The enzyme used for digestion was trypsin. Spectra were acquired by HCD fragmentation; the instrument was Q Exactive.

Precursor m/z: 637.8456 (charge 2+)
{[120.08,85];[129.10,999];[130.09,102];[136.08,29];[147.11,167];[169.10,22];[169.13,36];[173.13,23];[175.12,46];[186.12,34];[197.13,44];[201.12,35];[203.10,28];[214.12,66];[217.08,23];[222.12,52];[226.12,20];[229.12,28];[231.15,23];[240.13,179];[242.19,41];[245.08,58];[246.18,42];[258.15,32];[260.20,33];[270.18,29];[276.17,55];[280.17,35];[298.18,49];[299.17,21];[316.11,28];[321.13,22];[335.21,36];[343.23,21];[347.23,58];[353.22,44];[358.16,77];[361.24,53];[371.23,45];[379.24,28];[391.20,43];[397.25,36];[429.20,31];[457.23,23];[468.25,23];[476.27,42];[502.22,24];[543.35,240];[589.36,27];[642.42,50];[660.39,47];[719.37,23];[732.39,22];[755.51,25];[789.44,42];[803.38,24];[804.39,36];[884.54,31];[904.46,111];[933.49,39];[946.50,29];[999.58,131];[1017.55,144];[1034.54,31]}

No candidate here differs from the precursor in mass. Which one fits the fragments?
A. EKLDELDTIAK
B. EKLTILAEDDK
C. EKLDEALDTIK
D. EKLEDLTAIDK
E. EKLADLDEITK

C.

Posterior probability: 0.99
Peak labels: {"147.11": "y1", "260.20": "y2", "361.24": "y3", "476.27": "y4", "589.36": "y5", "660.39": "y6", "789.44": "y7", "904.46": "y8", "1017.55": "y9", "258.15": "b2", "371.23": "b3", "129.10": "y1-H2O", "130.09": "y1-NH3", "242.19": "y2-H2O", "240.13": "b2-H2O", "353.22": "b3-H2O", "468.25": "b4-H2O", "343.23": "a3", "316.11": "internal-DEA", "358.16": "internal-LDE", "429.20": "internal-LDEA"}
Probable co-eluting peptide: FKDEIVPVTVK (2+, m/z 637.87): y2 246.18, b2 276.17, y3 347.23, b3 391.20, y5 543.35, y6 642.42, b6 732.39, y7 755.51, y8 884.54, y9 999.58